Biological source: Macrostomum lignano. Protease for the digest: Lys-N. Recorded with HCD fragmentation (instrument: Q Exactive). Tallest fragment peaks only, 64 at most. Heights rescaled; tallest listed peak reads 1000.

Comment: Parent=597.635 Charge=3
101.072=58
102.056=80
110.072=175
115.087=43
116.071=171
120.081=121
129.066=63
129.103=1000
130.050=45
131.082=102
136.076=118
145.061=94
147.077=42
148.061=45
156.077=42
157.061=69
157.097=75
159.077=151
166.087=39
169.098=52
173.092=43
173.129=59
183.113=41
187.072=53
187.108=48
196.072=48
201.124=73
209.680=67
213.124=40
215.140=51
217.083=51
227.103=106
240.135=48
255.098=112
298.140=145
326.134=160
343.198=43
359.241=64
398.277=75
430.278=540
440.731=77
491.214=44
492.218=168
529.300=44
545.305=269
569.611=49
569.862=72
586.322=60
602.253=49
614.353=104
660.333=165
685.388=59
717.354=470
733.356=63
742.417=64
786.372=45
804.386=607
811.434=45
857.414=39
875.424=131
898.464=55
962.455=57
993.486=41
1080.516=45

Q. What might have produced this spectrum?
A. GVKLTDAGSSASGDDARIA
Confidence: 99%

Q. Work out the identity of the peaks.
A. {"int(AG-CO)": 101.072, "int(AG)": 129.066, "a2": 129.103, "int(SA-CO)": 131.082, "int(GS)": 145.061, "b2": 157.097, "int(SA)": 159.077, "int(DA)": 187.072, "int(LT)": 215.140, "int(TD)": 217.083, "b7^2": 343.198, "y3": 359.241, "b4": 398.277, "y4": 430.278, "y5": 545.305, "b6": 614.353, "y6": 660.333, "b7": 685.388, "y7": 717.354, "b8": 742.417, "y8-H2O": 786.372, "y8": 804.386, "b9-H2O": 811.434, "y9-H2O": 857.414, "y9": 875.424, "b10-H2O": 898.464, "y10": 962.455}

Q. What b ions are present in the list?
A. b2, b4, b6, b7 and b8.

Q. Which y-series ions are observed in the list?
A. y3, y4, y5, y6, y7, y8, y9 and y10.

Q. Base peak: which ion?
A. m/z: 129.103 | Ion: a2 | Description: the first 2 residues (GV), charge 1+, minus CO

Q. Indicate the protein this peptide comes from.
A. Elongation factor 1-beta (A0A1I8JS85), residues 15 to 33; number of other genes with the same peptide: 3.